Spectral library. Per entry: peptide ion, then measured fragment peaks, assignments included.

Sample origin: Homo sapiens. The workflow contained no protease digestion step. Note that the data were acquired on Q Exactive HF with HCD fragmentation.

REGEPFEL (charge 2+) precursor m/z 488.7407
70.066   787 <immonium P>;
72.082   333;
73.047   40;
74.061   81;
84.045   181 <immonium E-H2O>;
84.081   202;
86.097   999 <immonium L/I>;
89.060   150;
91.058   48;
101.060   52;
101.072   49;
102.055   488 <immonium E>;
104.053   166;
110.072   76;
112.087   54 <immonium R-NH3>;
115.087   61;
118.087   47;
120.081   579 <immonium F>;
129.102   332;
132.102   680 <y(1)>;
133.086   117;
136.076   127;
141.066   72;
143.118   42;
145.086   72;
159.077   79 <internal EG-CO>;
173.129   62;
175.119   41;
187.071   104 <internal EG>;
187.108   179;
197.129   136;
199.181   99;
213.762   79;
217.134   85 <internal PF-CO>;
232.083   464;
243.134   349 <y(2)-H2O>;
245.129   67 <internal PF>;
260.078   55;
262.135   40;
277.119   47 <internal FE>;
285.138   37 <b(5)²⁺>;
329.193   74;
374.171   74 <internal EPF>;
400.985   69;
418.996   202;
430.243   50;
444.220   55 <a(4)>;
458.240   136;
471.222   58;
472.215   495 <b(4)>;
483.981   51;
503.776   56;
545.341   107;
555.300   38;
564.288   146;
564.623   156;
564.955   72;
569.268   171 <b(5)>;
658.426   60;
688.342   230 <a(6)>;
716.336   294 <b(6)>;
789.465   46;
817.382   71 <a(7)>;
845.381   145 <b(7)>
Conf.: 0.95

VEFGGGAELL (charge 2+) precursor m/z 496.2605
70.066   27;
72.081   99 <immonium V>;
84.045   26 <immonium E-H2O>;
84.081   11;
86.097   999 <immonium L/I>;
87.045   11;
89.060   55;
102.055   77 <immonium E>;
120.081   35 <immonium F>;
129.066   19 <internal GA>;
129.103   19;
130.050   18;
132.102   361 <y(1)>;
133.086   50;
136.076   18;
177.113   12;
189.087   13;
197.129   20;
199.181   11;
201.087   23 <internal AE>;
201.124   82 <a(2)>;
213.120   31;
213.133   17;
215.114   11;
215.140   18;
217.082   10;
229.118   92 <b(2)>;
243.109   34 <internal GGGA>;
245.186   88 <y(2)>;
258.109   17 <internal GAE>;
302.168   12;
315.131   14 <internal GGAE>;
345.156   21;
354.141   22;
362.182   24;
367.172   10;
372.151   34;
390.177   24;
430.172   44;
433.089   32;
450.115   40;
459.815   12;
471.221   12;
474.197   24;
477.823   42;
491.227   17;
501.209   42;
519.220   49;
547.252   19 <b(6)>;
590.296   18 <a(7)>;
600.276   15 <b(7)-H2O>;
618.288   42 <b(7)>;
630.254   14;
648.262   22;
729.320   21 <b(8)-H2O>;
747.329   25 <b(8)>
Conf.: 0.95

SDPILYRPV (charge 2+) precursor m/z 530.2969
74.061   28;
84.045   43;
84.081   161;
86.097   807 <immonium L/I>;
87.056   25;
101.072   35;
102.056   89;
110.072   63;
115.051   50;
115.087   23;
118.087   21 <y(1)>;
120.081   126;
129.103   248;
131.082   80;
132.102   192;
136.076   99 <immonium Y>;
155.082   33;
157.061   150;
159.077   32;
173.092   109;
173.129   43;
175.072   136 <a(2)>;
183.149   950 <internal PI-CO>;
187.144   29;
197.129   24 <y(2)-H2O>;
199.181   32 <internal IL-CO>;
200.140   25;
201.087   125;
201.124   46;
203.067   137 <b(2)>;
211.144   414 <internal PI>;
212.643   97;
215.139   254 <y(2)>;
219.134   27;
227.176   20 <internal IL>;
228.135   24;
229.119   26;
231.098   26;
243.134   72;
249.123   37;
300.119   139 <b(3)>;
303.145   34;
314.171   31;
320.172   43 <internal YR>;
322.199   32;
324.228   59 <internal PIL>;
358.161   26;
371.241   72 <y(3)>;
385.209   38 <a(4)>;
413.203   38 <b(4)>;
429.267   257 <y(7)²⁺>;
433.256   74 <internal LYR>;
474.305   62;
501.267   25;
534.304   393 <y(4)>;
589.333   37;
632.362   25;
643.391   38 <internal PILYR>;
647.388   999 <y(5)>;
702.415   25;
745.446   24;
760.472   253 <y(6)>;
817.444   85;
857.525   172 <y(7)>
Conf.: 0.99

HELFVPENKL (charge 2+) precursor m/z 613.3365
85.085   21;
86.097   408 <immonium L/I>;
101.071   67;
102.055   42 <immonium E>;
110.072   377 <immonium H>;
112.087   26;
115.087   33;
120.081   139 <immonium F>;
129.102   818;
132.102   67 <y(1)>;
136.076   99;
141.102   26;
143.118   42;
147.113   20;
173.128   21;
183.149   22;
185.128   22;
187.071   25;
195.113   27;
199.180   32;
201.123   22;
209.092   28;
213.544   70;
215.139   32;
219.134   53;
226.119   87;
226.155   56;
227.102   32;
239.114   63 <a(2)>;
240.134   24;
243.133   22;
243.145   47;
249.098   42 <b(2)-H2O>;
260.197   48 <y(2)>;
267.109   193 <b(2)>;
302.169   25;
324.155   23;
341.146   31 <internal PEN>;
355.161   20;
356.070   22;
357.067   36;
362.183   44 <b(3)-H2O>;
374.239   25 <y(3)>;
380.193   48 <b(3)>;
385.219   45;
428.259   28;
434.204   21;
452.215   70;
469.242   67 <internal PENK>;
483.219   25;
500.247   999;
527.263   84 <b(4)>;
527.331   105;
555.326   180;
581.297   25;
585.335   42;
596.306   24;
598.334   44 <a(5)>;
600.337   133 <y(5)>;
626.331   129 <b(5)>;
670.343   107;
707.555   21;
844.447   20;
878.472   33
Conf.: 0.99

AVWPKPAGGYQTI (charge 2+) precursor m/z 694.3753
101.071   105 <immonium Q>;
102.055   18;
110.072   53;
115.087   17;
120.081   33;
127.087   20;
129.102   271;
130.065   18;
132.081   26;
132.102   125 <y(1)>;
136.076   187 <immonium Y>;
143.118   233 <a(2)>;
159.092   999 <immonium W>;
169.097   28 <internal PA>;
170.060   25;
171.113   129 <b(2)>;
185.092   21;
187.087   58;
187.144   79;
212.103   26 <internal QT-H2O>;
213.087   27;
213.303   68;
215.139   67 <y(2)-H2O>;
226.155   167 <internal PK>;
230.114   33 <internal QT>;
233.150   339 <y(2)>;
283.141   17 <internal PAGG>;
292.130   20 <internal YQ>;
325.187   30;
326.171   27;
343.197   46 <y(3)-H2O>;
357.192   69 <b(3)>;
361.209   17 <y(3)>;
394.245   18 <internal PKPA>;
412.234   25 <internal WPK>;
429.220   17;
437.733   45;
446.203   28 <internal PAGGY>;
484.737   21;
493.249   30;
508.289   56 <internal PKPAGG>;
516.279   42 <y(10)²⁺>;
535.265   21;
543.772   18;
574.260   45 <internal PAGGYQ>;
580.324   17;
600.314   21 <y(11)-H2O²⁺>;
662.388   35;
671.352   117;
676.856   30;
688.378   36;
788.396   36 <y(8)-H2O>;
799.410   173;
806.404   64 <y(8)>;
857.428   46;
865.479   19;
882.450   20;
900.459   47;
985.488   64;
1013.541   35 <y(10)-H2O>;
1027.535   29 <b(10)>;
1031.553   120 <y(10)>;
1155.597   31 <b(11)>;
1218.636   17
Conf.: 0.99